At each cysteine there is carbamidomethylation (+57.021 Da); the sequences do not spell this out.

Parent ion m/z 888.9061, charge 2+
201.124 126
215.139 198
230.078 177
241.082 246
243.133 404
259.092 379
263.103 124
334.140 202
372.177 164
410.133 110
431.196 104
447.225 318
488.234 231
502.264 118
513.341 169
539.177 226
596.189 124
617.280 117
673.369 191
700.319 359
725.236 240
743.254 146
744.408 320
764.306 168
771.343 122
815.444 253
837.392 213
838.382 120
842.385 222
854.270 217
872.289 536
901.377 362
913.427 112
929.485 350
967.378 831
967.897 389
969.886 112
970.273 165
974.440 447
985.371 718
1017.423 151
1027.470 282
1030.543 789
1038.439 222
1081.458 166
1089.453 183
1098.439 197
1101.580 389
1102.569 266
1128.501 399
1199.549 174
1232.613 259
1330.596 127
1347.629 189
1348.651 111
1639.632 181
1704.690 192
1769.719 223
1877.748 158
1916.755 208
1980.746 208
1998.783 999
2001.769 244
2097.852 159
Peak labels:
771.343,y6
842.385,y7 +A
913.427,y8 +A
1027.470,y9 +N
1128.501,y10 +T
1199.549,y11 +A
1330.596,y12 +M
447.225,b4
513.341,y5-H3PO4
673.369,y6-H3PO4
744.408,y7-H3PO4
815.444,y8-H3PO4
929.485,y9-H3PO4
1030.543,y10-H3PO4
1101.580,y11-H3PO4
1232.613,y12-H3PO4
1347.629,y13-H3PO4
334.140,internal-AFD
Ranked matches: {"LAFDMATNAACAS[Phospho]LLK": "confident, 99%"}
Elemental formula: C73H122N19O26PS2 | Precursor mass error: -0.6 ppm | Matched intensity: 29% | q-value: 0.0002 | Protein match: Osteoclast-stimulating factor 1 (OSTF1, Q92882) | Taxon: Homo sapiens | Neutral mass: 1775.798 Da | Order not fixed by the main ion series: L1-D4, C11-K16

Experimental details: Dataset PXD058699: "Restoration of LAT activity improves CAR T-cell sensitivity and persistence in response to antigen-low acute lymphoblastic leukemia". The sample under study is from Homo sapiens. Proteins were proteolysed with trypsin. Acquisition was done on Q Exactive HF-X. Peaks come from MaxQuant's processed lists, in which most multiply charged fragments are given as 1+.